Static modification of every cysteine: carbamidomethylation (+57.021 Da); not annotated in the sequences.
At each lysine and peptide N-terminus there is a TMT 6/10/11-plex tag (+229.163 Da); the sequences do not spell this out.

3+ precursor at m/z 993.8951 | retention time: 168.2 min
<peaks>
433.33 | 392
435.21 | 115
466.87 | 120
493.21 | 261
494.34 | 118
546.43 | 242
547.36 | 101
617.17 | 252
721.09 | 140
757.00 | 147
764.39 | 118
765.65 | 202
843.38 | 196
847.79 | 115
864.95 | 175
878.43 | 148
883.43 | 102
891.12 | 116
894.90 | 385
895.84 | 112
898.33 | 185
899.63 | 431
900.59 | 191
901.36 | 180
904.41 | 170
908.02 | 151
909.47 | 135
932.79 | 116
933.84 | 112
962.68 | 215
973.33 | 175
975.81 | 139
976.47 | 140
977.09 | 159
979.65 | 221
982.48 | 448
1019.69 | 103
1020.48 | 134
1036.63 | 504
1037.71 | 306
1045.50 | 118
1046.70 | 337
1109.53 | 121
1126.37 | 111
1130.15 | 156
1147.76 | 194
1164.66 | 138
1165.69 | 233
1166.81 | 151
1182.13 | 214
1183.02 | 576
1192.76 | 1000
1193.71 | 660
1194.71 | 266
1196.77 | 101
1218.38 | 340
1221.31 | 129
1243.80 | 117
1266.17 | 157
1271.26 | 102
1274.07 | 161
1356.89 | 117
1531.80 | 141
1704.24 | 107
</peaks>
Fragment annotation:
m/z 433.33: y(2)
m/z 546.43: y(3)
m/z 764.39: y(5)
m/z 878.43: y(6)
m/z 979.65: y(7)
m/z 1036.63: y(8)
m/z 1164.66: y(9)
m/z 894.90: y(15) 2+
m/z 1196.77: y(21) 2+
m/z 1045.50: b(8)
m/z 1192.76: b(9)
m/z 1182.13: b(20) 2+
m/z 757.00: b(12)-H2O 2+
m/z 899.63: b(15)-H2O 2+
m/z 547.36: y(3) iso1
m/z 1037.71: y(8) iso1
m/z 1193.71: b(9) iso1
Sequences that fit:
1. TAWTGSVLFPQIATLQGTNFALGK | near certain, 99%
PTMs: only the fixed ones; Molecular formula: C133[13C]8H221N31[15N]2O37; Calculated monoisotopic mass: 2978.6635 Da; Cleavages seen: 11 of 23; Specificity: one end was not made by the enzyme

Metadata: Sample: Paratrimastix pyriformis. Digestion: trypsin. Instrument = Orbitrap Fusion; fragmentation = CID. Fragment m/z values are accurate only to about 0.5.